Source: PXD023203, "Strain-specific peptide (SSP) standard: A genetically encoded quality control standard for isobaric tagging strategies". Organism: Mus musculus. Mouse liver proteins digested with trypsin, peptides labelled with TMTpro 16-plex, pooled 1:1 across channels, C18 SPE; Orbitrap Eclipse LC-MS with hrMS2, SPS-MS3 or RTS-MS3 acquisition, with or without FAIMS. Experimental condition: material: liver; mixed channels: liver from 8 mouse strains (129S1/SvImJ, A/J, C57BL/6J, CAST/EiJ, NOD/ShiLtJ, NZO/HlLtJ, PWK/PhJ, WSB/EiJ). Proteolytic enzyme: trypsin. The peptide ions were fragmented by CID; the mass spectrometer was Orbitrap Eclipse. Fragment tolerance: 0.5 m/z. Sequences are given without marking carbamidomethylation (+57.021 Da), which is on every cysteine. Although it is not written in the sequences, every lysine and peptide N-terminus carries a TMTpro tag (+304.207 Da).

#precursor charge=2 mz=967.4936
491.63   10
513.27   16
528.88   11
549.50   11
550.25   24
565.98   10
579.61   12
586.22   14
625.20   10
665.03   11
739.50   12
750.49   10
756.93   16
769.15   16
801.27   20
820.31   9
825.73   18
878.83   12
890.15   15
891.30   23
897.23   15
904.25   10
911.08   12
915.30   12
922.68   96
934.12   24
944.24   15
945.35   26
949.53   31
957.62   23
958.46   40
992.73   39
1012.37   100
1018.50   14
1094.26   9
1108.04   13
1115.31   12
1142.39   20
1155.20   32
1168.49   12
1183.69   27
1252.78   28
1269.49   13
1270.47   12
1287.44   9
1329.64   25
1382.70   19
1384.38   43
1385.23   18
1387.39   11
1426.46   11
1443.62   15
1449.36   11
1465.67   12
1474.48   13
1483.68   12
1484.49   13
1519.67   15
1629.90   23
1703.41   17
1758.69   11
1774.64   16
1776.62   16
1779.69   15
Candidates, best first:
- WNYEDEQDVK [near certain]
Elemental formula: C74[13C]14H130N16[15N]4O28
Precursor error: +0.6 ppm
Matched intensity: 35%
Cleavages seen: 7 of 9
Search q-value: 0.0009
Precursor neutral mass: 1932.973 Da
Fragment matches: 550.25 is y2, 897.23 is b4, 922.68 is y5, 958.46 is p-H2O(2+), 1012.37 is b5, 1269.49 is b7, 1270.47 is b7 isotope, 1329.64 is y8, 1384.38 is b8, 1385.23 is b8 isotope, 1443.62 is y9, 1465.67 is b9-H2O, 1483.68 is b9, 1484.49 is b9 isotope